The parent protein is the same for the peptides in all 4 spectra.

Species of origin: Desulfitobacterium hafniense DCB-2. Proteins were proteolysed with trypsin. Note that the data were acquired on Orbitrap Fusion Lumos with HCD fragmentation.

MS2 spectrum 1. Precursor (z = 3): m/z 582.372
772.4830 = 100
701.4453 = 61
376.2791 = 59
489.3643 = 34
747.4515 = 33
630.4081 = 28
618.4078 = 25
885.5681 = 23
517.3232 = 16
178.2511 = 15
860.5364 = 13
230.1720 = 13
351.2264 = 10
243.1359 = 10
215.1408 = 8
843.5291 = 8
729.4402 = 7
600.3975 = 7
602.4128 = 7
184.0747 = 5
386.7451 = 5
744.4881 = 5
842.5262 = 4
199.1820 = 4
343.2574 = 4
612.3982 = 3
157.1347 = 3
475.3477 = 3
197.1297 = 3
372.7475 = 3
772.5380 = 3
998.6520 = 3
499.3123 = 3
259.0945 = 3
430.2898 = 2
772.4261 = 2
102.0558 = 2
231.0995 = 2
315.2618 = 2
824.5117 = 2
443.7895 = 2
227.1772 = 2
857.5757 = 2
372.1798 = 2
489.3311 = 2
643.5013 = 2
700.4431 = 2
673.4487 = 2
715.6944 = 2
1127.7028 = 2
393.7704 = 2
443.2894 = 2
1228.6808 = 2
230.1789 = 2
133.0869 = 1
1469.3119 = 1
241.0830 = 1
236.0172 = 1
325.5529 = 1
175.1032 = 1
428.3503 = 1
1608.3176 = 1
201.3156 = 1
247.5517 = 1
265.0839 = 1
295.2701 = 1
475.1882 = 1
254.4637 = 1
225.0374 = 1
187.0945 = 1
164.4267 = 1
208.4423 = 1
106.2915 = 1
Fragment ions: 376.28: y1; 489.36: y2; 618.41: y3; 747.45: y4; 860.54: y5; 343.26: b1; 430.29: b2; 517.32: b3; 630.41: b4; 701.45: b5; 772.48: b6; 885.57: b7; 998.65: b8; 1127.70: b9; 600.40: y3-18; 729.44: y4-18; 842.53: y5-18; 499.31: b3-18; 612.40: b4-18; 315.26: a1; 489.33: a3; 602.41: a4; 673.45: a5; 744.49: a6; 857.58: a7; 199.18: internal-IL-28; 215.14: internal-LE-28; 227.18: internal-IL; 231.10: internal-EE-28; 241.08: internal-EE-18; 243.14: internal-LE; 259.09: internal-EE; 372.18: internal-LEE; 102.06: imm. E; 230.17: tag ion
First choice: (+229.16)-LSSIAAILEEIK(+229.16) [secure, 99%]

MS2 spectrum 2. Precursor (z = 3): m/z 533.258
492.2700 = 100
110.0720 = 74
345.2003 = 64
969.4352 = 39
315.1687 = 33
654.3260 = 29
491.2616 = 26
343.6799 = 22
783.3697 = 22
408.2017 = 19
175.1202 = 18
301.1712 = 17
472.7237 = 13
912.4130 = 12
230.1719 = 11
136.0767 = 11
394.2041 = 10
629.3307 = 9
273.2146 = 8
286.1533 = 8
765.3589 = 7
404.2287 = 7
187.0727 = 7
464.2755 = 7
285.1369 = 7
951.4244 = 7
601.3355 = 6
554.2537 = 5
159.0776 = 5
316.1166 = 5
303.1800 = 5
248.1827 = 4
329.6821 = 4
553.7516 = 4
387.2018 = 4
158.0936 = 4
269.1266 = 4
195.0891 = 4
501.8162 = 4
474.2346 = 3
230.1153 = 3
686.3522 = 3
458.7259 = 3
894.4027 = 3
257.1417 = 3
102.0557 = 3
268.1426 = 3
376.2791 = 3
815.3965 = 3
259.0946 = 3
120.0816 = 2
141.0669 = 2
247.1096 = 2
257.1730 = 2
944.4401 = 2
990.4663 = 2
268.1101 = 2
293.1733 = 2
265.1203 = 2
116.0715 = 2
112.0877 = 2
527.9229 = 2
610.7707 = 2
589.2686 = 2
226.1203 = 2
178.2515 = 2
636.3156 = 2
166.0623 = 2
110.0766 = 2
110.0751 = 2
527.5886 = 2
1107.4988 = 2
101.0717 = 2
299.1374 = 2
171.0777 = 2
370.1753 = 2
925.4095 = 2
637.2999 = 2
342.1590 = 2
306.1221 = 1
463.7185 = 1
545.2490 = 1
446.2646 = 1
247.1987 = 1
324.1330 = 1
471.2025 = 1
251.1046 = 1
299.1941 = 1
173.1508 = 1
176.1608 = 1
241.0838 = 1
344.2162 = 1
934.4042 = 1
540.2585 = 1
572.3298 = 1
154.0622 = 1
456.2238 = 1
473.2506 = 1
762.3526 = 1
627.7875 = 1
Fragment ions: 175.12: y1; 303.18: y2; 404.23: y3; 491.26: y4; 654.33: y5; 783.37: y6; 912.41: y7; 969.44: y8; 553.75: y9(2+); 345.20: b1; 492.27: b2; 629.33: b3; 315.17: b3(2+); 686.35: b4; 343.68: b4(2+); 815.40: b5; 408.20: b5(2+); 944.44: b6; 472.72: b6(2+); 1107.50: b7; 554.25: b7(2+); 158.09: y1-17; 286.15: y2-17; 387.20: y3-17; 473.25: y4-18; 474.23: y4-17; 636.32: y5-18; 637.30: y5-17; 765.36: y6-18; 894.40: y7-18; 951.42: y8-18; 463.72: b6-18(2+); 545.25: b7-18(2+); 464.28: a2; 601.34: a3; 159.08: internal-GE-28; 187.07: internal-GE; 195.09: internal-HG; 230.12: internal-TQ; 241.08: internal-EE-18; 251.10: internal-YS; 257.14: internal-FH-28; 259.09: internal-EE; 285.14: internal-FH; 306.12: internal-HGE-18; 316.12: internal-GEE; 324.13: internal-HGE; 342.16: internal-FHG; 471.20: internal-FHGE; 101.07: imm. Q; 102.06: imm. E; 110.07: imm. H; 112.09: imm. R-17; 120.08: imm. F; 136.08: imm. Y; 230.17: tag ion
First choice: (+229.16)-N(+0.98)FHGEEYSTQR [secure, 99%]

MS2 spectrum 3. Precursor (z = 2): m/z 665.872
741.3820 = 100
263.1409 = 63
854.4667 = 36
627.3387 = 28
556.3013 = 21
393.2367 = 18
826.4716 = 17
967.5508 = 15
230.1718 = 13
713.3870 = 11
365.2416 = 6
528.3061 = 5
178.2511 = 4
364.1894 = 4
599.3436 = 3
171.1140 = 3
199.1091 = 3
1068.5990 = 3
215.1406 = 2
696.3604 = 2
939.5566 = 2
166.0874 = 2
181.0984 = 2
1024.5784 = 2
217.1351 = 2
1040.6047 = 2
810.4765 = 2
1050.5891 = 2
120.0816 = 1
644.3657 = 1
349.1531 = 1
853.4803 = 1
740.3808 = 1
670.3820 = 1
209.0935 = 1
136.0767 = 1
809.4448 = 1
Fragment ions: 166.09: y1; 263.14: y2; 364.19: y3; 393.24: b1; 556.30: b2; 627.34: b3; 741.38: b4; 854.47: b5; 967.55: b6; 1068.60: b7; 1050.59: b7-18; 365.24: a1; 528.31: a2; 599.34: a3; 713.39: a4; 826.47: a5; 939.56: a6; 1040.60: a7; 171.11: internal-TP-28; 181.10: internal-TP-18; 199.11: internal-TP; 215.14: internal-LT; 349.15: internal-YAN; 120.08: imm. F; 136.08: imm. Y; 230.17: tag ion
First choice: (+229.16)-YYANILTPF [secure, 99%]

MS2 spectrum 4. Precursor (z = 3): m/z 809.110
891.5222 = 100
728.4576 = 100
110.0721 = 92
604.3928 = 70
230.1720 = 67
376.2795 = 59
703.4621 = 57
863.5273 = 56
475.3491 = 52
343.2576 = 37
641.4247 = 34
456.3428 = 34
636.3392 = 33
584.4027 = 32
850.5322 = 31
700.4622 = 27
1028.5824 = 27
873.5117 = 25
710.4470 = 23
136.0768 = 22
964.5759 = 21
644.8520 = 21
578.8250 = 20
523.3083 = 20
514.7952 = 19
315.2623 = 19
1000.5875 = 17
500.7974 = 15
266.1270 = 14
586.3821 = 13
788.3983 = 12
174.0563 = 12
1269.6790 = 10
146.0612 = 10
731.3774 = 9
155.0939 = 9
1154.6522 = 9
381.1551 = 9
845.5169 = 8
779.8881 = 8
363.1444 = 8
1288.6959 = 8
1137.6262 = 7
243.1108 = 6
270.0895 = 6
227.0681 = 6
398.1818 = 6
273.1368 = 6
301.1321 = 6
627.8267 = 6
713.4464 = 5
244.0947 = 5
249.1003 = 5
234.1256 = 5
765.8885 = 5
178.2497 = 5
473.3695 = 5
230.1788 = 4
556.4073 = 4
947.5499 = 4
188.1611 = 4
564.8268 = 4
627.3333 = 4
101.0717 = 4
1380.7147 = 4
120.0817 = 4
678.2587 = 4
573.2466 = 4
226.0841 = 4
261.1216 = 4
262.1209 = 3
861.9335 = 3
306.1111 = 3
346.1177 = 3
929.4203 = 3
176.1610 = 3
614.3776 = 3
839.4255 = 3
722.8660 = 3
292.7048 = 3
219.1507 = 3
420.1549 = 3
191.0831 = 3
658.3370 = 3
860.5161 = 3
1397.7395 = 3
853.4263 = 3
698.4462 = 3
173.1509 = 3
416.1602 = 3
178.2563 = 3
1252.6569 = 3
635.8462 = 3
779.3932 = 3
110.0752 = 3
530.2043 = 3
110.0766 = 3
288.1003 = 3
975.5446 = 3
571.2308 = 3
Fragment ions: 376.28: y1; 475.35: y2; 604.39: y3; 703.46: y4; 850.53: y5; 964.58: y6; 1154.65: y7; 1269.68: y8; 1397.74: y9; 343.26: b1; 456.34: b2; 584.40: b3; 641.42: b4; 728.46: b5; 891.52: b6; 1028.58: b7; 514.80: b7(2+); 578.83: b8(2+); 636.34: b9(2+); 731.38: b10(2+); 788.40: b11(2+); 861.93: b12(2+); 586.38: y3-18; 947.55: y6-17; 1137.63: y7-17; 1252.66: y8-17; 1380.71: y9-17; 710.45: b5-18; 873.51: b6-18; 627.33: b9-18(2+); 627.83: b9-17(2+); 722.87: b10-17(2+); 779.39: b11-18(2+); 779.89: b11-17(2+); 853.43: b12-17(2+); 315.26: a1; 556.41: a3; 700.46: a5; 863.53: a6; 1000.59: a7; 234.13: internal-NF-28; 244.09: internal-QD; 262.12: internal-NF; 266.13: internal-HQ; 273.14: internal-YH-28; 301.13: internal-YH; 306.11: internal-DW(+3.99); 381.16: internal-HQD; 420.15: internal-DW(+3.99)N; 571.23: internal-HQDW(+3.99); 101.07: imm. Q; 110.07: imm. H; 120.08: imm. F; 136.08: imm. Y; 230.17: tag ion
First choice: (+229.16)-ILQGSYHQDW(+3.99)NFVEVK(+229.16) [probable, 90%]

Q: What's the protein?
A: Beta-lactamase domain protein (Dhaf_1187, B8G130).

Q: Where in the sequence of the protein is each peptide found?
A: NFHGEEYSTQR (21-31), ILQGSYHQDWNFVEVK (109-124), YYANILTPF (192-200), LSSIAAILEEIK (318-329).

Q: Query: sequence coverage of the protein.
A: Coverage: 48 of 396 residues, 12%.